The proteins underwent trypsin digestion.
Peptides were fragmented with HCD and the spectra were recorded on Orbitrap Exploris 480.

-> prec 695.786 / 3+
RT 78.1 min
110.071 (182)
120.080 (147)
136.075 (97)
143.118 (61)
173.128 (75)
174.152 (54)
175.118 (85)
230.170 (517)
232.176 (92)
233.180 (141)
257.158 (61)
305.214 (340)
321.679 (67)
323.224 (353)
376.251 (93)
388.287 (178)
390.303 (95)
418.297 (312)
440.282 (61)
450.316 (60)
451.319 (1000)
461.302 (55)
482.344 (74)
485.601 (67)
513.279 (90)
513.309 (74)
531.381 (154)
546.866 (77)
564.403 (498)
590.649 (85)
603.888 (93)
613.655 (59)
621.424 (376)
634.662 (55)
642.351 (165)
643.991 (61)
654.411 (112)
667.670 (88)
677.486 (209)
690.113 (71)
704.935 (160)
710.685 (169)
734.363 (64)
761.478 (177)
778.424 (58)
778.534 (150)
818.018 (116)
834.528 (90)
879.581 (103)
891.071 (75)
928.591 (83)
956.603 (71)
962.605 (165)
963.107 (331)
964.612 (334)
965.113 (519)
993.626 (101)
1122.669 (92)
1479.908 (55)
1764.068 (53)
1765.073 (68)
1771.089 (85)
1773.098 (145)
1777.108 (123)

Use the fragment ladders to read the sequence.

Precursor m/z 695.786 at 3+ works out to 2084.336 Da neutral mass.

For the y series, read from the C-terminus and start from water plus a proton (19.018):
y1 451.319: +432.301 = K(+304.21)
y2 564.403: +113.084 = L/I
y3 677.486: +113.083 = L/I
y4 778.534: +101.048 = T
y5 879.581: +101.047 = T
y6 993.626: +114.045 = N
y7 1122.669: +129.043 = E
From the last y ion to the whole peptide (MH+): 962.67 = a gap, left open

Reading the b ions from the N-terminus, with a proton (1.007) as the start:
b1 418.297: +417.290 = L/I with the terminal +304.21
b2 531.381: +113.084 = L/I

b 531.381 plus y 1122.669 differs from the neutral mass plus two protons by 432.30 = K(+304.21)

The assignment is [+304.2071]-LLK[+304.2071]ENTTLLK[+304.2071], and calculation gives its mass as 2084.339 Da. Telling L from I takes more than these masses.

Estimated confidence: near certain
Marked peaks: {"cleaved tag": 305.214, "a1": 390.303, "b1": 418.297, "y1": 451.319, "b3^2": 482.344, "b2": 531.381, "b4^2": 546.866, "y2": 564.403, "b5^2": 603.888, "b6^2": 654.411, "y3": 677.486, "prec-NH3^3": 690.113, "b7^2": 704.935, "b8^2": 761.478, "y4": 778.534, "b9^2": 818.018, "y9^2": 834.528, "y5": 879.581, "y6": 993.626, "y7": 1122.669}